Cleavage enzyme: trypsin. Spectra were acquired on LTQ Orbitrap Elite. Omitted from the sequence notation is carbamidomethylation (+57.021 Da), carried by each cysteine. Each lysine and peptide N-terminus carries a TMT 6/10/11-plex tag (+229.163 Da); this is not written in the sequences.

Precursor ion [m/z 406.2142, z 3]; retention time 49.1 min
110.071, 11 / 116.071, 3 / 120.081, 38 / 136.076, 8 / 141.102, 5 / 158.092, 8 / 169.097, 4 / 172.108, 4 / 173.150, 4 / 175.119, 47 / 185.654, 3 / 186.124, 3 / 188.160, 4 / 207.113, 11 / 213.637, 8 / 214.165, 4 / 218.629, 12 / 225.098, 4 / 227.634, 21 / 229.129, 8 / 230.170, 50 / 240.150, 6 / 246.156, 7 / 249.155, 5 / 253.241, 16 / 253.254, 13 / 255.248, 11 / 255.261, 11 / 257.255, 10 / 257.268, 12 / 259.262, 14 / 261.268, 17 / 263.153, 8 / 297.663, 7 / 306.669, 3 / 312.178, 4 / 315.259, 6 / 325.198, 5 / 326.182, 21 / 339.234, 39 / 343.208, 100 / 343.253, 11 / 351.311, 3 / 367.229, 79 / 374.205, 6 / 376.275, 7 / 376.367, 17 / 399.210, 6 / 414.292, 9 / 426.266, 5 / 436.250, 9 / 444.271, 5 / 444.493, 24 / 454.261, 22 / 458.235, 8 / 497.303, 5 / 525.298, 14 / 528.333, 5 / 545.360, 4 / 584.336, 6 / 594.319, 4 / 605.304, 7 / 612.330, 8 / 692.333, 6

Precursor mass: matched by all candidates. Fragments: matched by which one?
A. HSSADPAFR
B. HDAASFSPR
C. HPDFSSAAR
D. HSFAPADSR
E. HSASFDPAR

Answer E: HSASFDPAR. Ion matches (b and y): 7 for A, 2 for B, 3 for C, 4 for D and 14 for E.

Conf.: very high, 99%
Peak assignments:
175.119  y1
246.156  y2
343.208  y3
172.108  y3^2
458.235  y4
605.304  y5
692.333  y6
367.229  b1
454.261  b2
227.634  b2^2
525.298  b3
263.153  b3^2
612.330  b4
306.669  b4^2
158.092  y1-NH3
229.129  y2-NH3
325.198  y3-H2O
326.182  y3-NH3
436.250  b2-H2O
218.629  b2-H2O^2
594.319  b4-H2O
297.663  b4-H2O^2
339.234  a1
426.266  a2
497.303  a3
584.336  a4
141.102  int(PA-CO)
169.097  int(PA)
110.071  imm(H)
120.081  imm(F)
230.170  intact tag